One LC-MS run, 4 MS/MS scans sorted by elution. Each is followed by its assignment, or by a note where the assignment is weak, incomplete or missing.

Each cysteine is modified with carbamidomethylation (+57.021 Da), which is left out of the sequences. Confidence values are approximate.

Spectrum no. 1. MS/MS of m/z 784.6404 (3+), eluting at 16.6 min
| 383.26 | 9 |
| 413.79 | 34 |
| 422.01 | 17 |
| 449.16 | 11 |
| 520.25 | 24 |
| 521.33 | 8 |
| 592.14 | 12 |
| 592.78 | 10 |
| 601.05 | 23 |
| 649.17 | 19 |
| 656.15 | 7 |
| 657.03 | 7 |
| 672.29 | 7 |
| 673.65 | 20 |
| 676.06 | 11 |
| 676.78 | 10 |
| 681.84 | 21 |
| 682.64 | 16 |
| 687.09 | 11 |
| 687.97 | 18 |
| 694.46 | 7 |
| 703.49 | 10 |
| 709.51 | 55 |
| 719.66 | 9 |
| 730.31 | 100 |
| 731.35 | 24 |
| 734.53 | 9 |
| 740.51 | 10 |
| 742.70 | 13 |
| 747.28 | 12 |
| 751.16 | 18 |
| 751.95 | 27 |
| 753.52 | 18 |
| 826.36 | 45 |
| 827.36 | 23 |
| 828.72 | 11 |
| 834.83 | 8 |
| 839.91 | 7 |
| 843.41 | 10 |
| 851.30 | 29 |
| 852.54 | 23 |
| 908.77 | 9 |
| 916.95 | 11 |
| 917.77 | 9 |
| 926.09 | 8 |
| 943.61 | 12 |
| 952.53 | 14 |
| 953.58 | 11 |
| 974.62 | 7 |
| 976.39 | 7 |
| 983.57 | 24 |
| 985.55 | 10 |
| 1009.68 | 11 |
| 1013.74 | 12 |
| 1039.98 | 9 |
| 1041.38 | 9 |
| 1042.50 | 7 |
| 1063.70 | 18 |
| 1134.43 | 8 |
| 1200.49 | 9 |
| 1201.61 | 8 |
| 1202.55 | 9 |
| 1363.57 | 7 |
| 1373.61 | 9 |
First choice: RLLCNGDN(-nh3)DCGDQSDEANCR
Reliability: weak, 40%
Lower-ranked matches: RLLCN(-nh3)GDNDCGDQSDEANCR, very weak, 30%
Assigned peaks (first sequence):
| 383.26 | 9 | = b3
| 413.79 | 34 | = n/a
| 422.01 | 17 | = n/a
| 449.16 | 11 | = y3
| 520.25 | 24 | = y4
| 521.33 | 8 | = n/a
| 592.14 | 12 | = n/a
| 592.78 | 10 | = n/a
| 601.05 | 23 | = n/a
| 649.17 | 19 | = y5
| 656.15 | 7 | = y11++
| 657.03 | 7 | = n/a
| 672.29 | 7 | = n/a
| 673.65 | 20 | = n/a
| 676.06 | 11 | = n/a
| 676.78 | 10 | = n/a
| 681.84 | 21 | = n/a
| 682.64 | 16 | = n/a
| 687.09 | 11 | = n/a
| 687.97 | 18 | = n/a
| 694.46 | 7 | = n/a
| 703.49 | 10 | = n/a
| 709.51 | 55 | = n/a
| 719.66 | 9 | = n/a
| 730.31 | 100 | = n/a
| 731.35 | 24 | = n/a
| 734.53 | 9 | = n/a
| 740.51 | 10 | = n/a
| 742.70 | 13 | = n/a
| 747.28 | 12 | = y6-NH3
| 751.16 | 18 | = b13++
| 751.95 | 27 | = n/a
| 753.52 | 18 | = n/a
| 826.36 | 45 | = n/a
| 827.36 | 23 | = n/a
| 828.72 | 11 | = n/a
| 834.83 | 8 | = n/a
| 839.91 | 7 | = n/a
| 843.41 | 10 | = b15-H2O++
| 851.30 | 29 | = y7
| 852.54 | 23 | = n/a
| 908.77 | 9 | = n/a
| 916.95 | 11 | = b16++
| 917.77 | 9 | = n/a
| 926.09 | 8 | = n/a
| 943.61 | 12 | = n/a
| 952.53 | 14 | = b17++
| 953.58 | 11 | = n/a
| 974.62 | 7 | = n/a
| 976.39 | 7 | = y17-H2O++
| 983.57 | 24 | = n/a
| 985.55 | 10 | = y17++
| 1009.68 | 11 | = b18++
| 1013.74 | 12 | = n/a
| 1039.98 | 9 | = n/a
| 1041.38 | 9 | = b9
| 1042.50 | 7 | = b9 isotope
| 1063.70 | 18 | = n/a
| 1134.43 | 8 | = n/a
| 1200.49 | 9 | = n/a
| 1201.61 | 8 | = n/a
| 1202.55 | 9 | = n/a
| 1363.57 | 7 | = n/a
| 1373.61 | 9 | = b12

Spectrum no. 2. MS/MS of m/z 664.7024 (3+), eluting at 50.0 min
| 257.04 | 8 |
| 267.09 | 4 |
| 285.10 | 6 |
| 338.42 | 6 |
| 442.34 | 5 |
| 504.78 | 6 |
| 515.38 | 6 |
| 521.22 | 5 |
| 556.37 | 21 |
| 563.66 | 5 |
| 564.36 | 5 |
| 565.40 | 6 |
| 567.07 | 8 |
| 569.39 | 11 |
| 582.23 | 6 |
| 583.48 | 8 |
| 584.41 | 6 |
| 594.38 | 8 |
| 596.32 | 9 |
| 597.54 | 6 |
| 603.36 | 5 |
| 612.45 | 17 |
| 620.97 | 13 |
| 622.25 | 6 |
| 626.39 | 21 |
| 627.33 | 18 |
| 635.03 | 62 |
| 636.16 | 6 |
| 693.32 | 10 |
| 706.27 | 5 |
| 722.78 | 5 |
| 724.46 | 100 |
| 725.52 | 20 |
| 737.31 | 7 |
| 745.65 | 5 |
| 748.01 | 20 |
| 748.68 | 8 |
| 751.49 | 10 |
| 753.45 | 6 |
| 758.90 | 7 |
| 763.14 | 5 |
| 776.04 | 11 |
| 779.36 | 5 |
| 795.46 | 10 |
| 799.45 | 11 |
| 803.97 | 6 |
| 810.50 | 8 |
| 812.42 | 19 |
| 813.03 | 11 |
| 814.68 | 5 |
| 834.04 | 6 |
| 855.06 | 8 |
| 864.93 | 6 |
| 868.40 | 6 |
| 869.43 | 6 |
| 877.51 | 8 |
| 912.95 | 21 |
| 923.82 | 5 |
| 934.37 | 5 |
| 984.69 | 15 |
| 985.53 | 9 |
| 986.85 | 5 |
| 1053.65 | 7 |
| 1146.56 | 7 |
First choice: (fo)-ANAGKPKDPTFIPAPIQAK
Reliability: very weak, 20%
Lower-ranked matches: ANAGKPK(fo)DPTFIPAPIQAK, very weak, 10%; ANAGKPKDPT(fo)FIPAPIQAK, very weak, 5%
Assigned peaks (first sequence):
| 257.04 | 8 | = n/a
| 267.09 | 4 | = b3-H2O
| 285.10 | 6 | = b3
| 338.42 | 6 | = n/a
| 442.34 | 5 | = n/a
| 504.78 | 6 | = b10++
| 515.38 | 6 | = n/a
| 521.22 | 5 | = n/a
| 556.37 | 21 | = y5
| 563.66 | 5 | = n/a
| 564.36 | 5 | = n/a
| 565.40 | 6 | = n/a
| 567.07 | 8 | = b6
| 569.39 | 11 | = b11-H2O++
| 582.23 | 6 | = n/a
| 583.48 | 8 | = n/a
| 584.41 | 6 | = n/a
| 594.38 | 8 | = n/a
| 596.32 | 9 | = n/a
| 597.54 | 6 | = n/a
| 603.36 | 5 | = n/a
| 612.45 | 17 | = n/a
| 620.97 | 13 | = n/a
| 622.25 | 6 | = n/a
| 626.39 | 21 | = n/a
| 627.33 | 18 | = n/a
| 635.03 | 62 | = b12++
| 636.16 | 6 | = n/a
| 693.32 | 10 | = n/a
| 706.27 | 5 | = n/a
| 722.78 | 5 | = n/a
| 724.46 | 100 | = y7
| 725.52 | 20 | = y7 isotope
| 737.31 | 7 | = n/a
| 745.65 | 5 | = n/a
| 748.01 | 20 | = n/a
| 748.68 | 8 | = n/a
| 751.49 | 10 | = n/a
| 753.45 | 6 | = n/a
| 758.90 | 7 | = n/a
| 763.14 | 5 | = n/a
| 776.04 | 11 | = n/a
| 779.36 | 5 | = n/a
| 795.46 | 10 | = n/a
| 799.45 | 11 | = n/a
| 803.97 | 6 | = n/a
| 810.50 | 8 | = b8
| 812.42 | 19 | = n/a
| 813.03 | 11 | = n/a
| 814.68 | 5 | = n/a
| 834.04 | 6 | = n/a
| 855.06 | 8 | = n/a
| 864.93 | 6 | = n/a
| 868.40 | 6 | = n/a
| 869.43 | 6 | = n/a
| 877.51 | 8 | = n/a
| 912.95 | 21 | = n/a
| 923.82 | 5 | = n/a
| 934.37 | 5 | = n/a
| 984.69 | 15 | = y9
| 985.53 | 9 | = y9 isotope
| 986.85 | 5 | = n/a
| 1053.65 | 7 | = n/a
| 1146.56 | 7 | = n/a

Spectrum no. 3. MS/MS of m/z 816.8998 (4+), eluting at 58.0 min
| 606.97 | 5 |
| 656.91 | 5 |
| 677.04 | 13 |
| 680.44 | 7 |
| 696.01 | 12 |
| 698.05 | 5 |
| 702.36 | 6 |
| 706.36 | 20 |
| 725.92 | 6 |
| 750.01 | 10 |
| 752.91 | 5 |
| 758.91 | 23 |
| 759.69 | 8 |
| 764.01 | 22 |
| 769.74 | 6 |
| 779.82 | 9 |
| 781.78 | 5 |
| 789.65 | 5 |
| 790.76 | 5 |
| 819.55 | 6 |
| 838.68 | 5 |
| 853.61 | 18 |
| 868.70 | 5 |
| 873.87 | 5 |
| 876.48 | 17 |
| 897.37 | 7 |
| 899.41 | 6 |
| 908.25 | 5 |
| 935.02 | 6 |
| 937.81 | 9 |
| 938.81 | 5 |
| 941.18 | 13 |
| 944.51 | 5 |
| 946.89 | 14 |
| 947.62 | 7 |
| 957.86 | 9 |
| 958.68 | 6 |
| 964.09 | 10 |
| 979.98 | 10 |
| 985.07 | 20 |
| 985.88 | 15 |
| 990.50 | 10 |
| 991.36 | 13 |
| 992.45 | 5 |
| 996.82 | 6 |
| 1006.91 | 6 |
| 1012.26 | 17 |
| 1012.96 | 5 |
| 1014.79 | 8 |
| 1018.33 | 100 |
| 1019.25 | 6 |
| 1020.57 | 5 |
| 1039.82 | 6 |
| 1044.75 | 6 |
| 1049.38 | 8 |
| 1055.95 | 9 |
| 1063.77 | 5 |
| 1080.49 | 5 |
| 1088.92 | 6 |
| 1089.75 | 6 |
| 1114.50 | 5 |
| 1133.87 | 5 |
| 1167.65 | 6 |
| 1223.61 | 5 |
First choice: VLVDHFGYTKDDKHEQDM(ox)VNGIMLSVEK as its M+1 isotope
Reliability: weak, 60%
Lower-ranked matches: VLVDHFGYTKDDKHEQDM(ox)VN(deam)GIMLSVEK, very weak, 25%
Assigned peaks (first sequence):
| 606.97 | 5 | = n/a
| 656.91 | 5 | = n/a
| 677.04 | 13 | = n/a
| 680.44 | 7 | = n/a
| 696.01 | 12 | = b12++
| 698.05 | 5 | = n/a
| 702.36 | 6 | = n/a
| 706.36 | 20 | = y6
| 725.92 | 6 | = n/a
| 750.01 | 10 | = n/a
| 752.91 | 5 | = n/a
| 758.91 | 23 | = b19+++
| 759.69 | 8 | = n/a
| 764.01 | 22 | = n/a
| 769.74 | 6 | = n/a
| 779.82 | 9 | = n/a
| 781.78 | 5 | = n/a
| 789.65 | 5 | = n/a
| 790.76 | 5 | = n/a
| 819.55 | 6 | = n/a
| 838.68 | 5 | = n/a
| 853.61 | 18 | = b22+++
| 868.70 | 5 | = n/a
| 873.87 | 5 | = n/a
| 876.48 | 17 | = y8
| 897.37 | 7 | = n/a
| 899.41 | 6 | = n/a
| 908.25 | 5 | = n/a
| 935.02 | 6 | = n/a
| 937.81 | 9 | = y16++
| 938.81 | 5 | = n/a
| 941.18 | 13 | = n/a
| 944.51 | 5 | = n/a
| 946.89 | 14 | = n/a
| 947.62 | 7 | = n/a
| 957.86 | 9 | = n/a
| 958.68 | 6 | = n/a
| 964.09 | 10 | = b25+++
| 979.98 | 10 | = n/a
| 985.07 | 20 | = y25+++
| 985.88 | 15 | = n/a
| 990.50 | 10 | = y9
| 991.36 | 13 | = n/a
| 992.45 | 5 | = n/a
| 996.82 | 6 | = n/a
| 1006.91 | 6 | = n/a
| 1012.26 | 17 | = n/a
| 1012.96 | 5 | = n/a
| 1014.79 | 8 | = n/a
| 1018.33 | 100 | = n/a
| 1019.25 | 6 | = n/a
| 1020.57 | 5 | = n/a
| 1039.82 | 6 | = n/a
| 1044.75 | 6 | = n/a
| 1049.38 | 8 | = n/a
| 1055.95 | 9 | = n/a
| 1063.77 | 5 | = n/a
| 1080.49 | 5 | = n/a
| 1088.92 | 6 | = n/a
| 1089.75 | 6 | = n/a
| 1114.50 | 5 | = n/a
| 1133.87 | 5 | = n/a
| 1167.65 | 6 | = n/a
| 1223.61 | 5 | = n/a

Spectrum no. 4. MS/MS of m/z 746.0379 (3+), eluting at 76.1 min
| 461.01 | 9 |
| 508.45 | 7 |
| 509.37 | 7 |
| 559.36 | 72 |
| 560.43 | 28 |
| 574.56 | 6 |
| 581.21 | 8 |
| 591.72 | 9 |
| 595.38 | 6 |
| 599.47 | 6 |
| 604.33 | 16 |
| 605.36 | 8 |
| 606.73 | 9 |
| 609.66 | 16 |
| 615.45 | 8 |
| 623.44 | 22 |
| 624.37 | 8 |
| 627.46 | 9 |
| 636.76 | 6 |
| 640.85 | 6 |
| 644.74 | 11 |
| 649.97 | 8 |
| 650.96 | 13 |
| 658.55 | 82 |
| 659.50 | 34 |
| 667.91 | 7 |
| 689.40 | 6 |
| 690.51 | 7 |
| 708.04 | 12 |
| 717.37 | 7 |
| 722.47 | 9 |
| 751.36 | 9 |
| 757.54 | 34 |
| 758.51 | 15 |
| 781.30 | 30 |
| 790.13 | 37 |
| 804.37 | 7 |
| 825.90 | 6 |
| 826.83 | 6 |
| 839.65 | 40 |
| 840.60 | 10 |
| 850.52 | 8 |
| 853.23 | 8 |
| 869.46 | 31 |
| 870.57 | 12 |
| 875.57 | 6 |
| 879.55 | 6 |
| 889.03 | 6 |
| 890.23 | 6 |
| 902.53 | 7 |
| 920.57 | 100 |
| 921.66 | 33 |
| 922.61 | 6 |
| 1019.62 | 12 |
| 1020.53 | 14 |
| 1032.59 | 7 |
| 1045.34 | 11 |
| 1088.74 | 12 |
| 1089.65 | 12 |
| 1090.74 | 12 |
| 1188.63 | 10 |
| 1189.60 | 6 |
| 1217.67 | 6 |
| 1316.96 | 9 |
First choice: KLGQSLDCN(deam)AEVYVVPWEK
Reliability: strong, 90%
Lower-ranked matches: none
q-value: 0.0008
Assigned peaks:
| 461.01 | 9 | = y7++
| 508.45 | 7 | = n/a
| 509.37 | 7 | = b9++
| 559.36 | 72 | = y4
| 560.43 | 28 | = y4 isotope
| 574.56 | 6 | = n/a
| 581.21 | 8 | = n/a
| 591.72 | 9 | = n/a
| 595.38 | 6 | = n/a
| 599.47 | 6 | = a6
| 604.33 | 16 | = n/a
| 605.36 | 8 | = n/a
| 606.73 | 9 | = n/a
| 609.66 | 16 | = b11++
| 615.45 | 8 | = n/a
| 623.44 | 22 | = n/a
| 624.37 | 8 | = n/a
| 627.46 | 9 | = b6
| 636.76 | 6 | = n/a
| 640.85 | 6 | = n/a
| 644.74 | 11 | = n/a
| 649.97 | 8 | = b12-H2O++
| 650.96 | 13 | = n/a
| 658.55 | 82 | = y5
| 659.50 | 34 | = y5 isotope
| 667.91 | 7 | = y11++
| 689.40 | 6 | = n/a
| 690.51 | 7 | = n/a
| 708.04 | 12 | = n/a
| 717.37 | 7 | = n/a
| 722.47 | 9 | = n/a
| 751.36 | 9 | = n/a
| 757.54 | 34 | = y6
| 758.51 | 15 | = y6 isotope
| 781.30 | 30 | = n/a
| 790.13 | 37 | = b14++
| 804.37 | 7 | = n/a
| 825.90 | 6 | = n/a
| 826.83 | 6 | = n/a
| 839.65 | 40 | = b15++
| 840.60 | 10 | = n/a
| 850.52 | 8 | = n/a
| 853.23 | 8 | = n/a
| 869.46 | 31 | = n/a
| 870.57 | 12 | = n/a
| 875.57 | 6 | = n/a
| 879.55 | 6 | = n/a
| 889.03 | 6 | = n/a
| 890.23 | 6 | = n/a
| 902.53 | 7 | = n/a
| 920.57 | 100 | = y7
| 921.66 | 33 | = y7 isotope
| 922.61 | 6 | = n/a
| 1019.62 | 12 | = y8
| 1020.53 | 14 | = n/a
| 1032.59 | 7 | = n/a
| 1045.34 | 11 | = n/a
| 1088.74 | 12 | = b10
| 1089.65 | 12 | = n/a
| 1090.74 | 12 | = n/a
| 1188.63 | 10 | = n/a
| 1189.60 | 6 | = n/a
| 1217.67 | 6 | = b11
| 1316.96 | 9 | = n/a

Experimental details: Sample source (organism): Homo sapiens. Sample details: material: blood plasma, immunodepleted of 14 abundant proteins. The proteins were cleaved with trypsin. MS2 spectra: CID, acquired on LTQ Orbitrap Elite. Fragment m/z values are accurate only to about 0.5.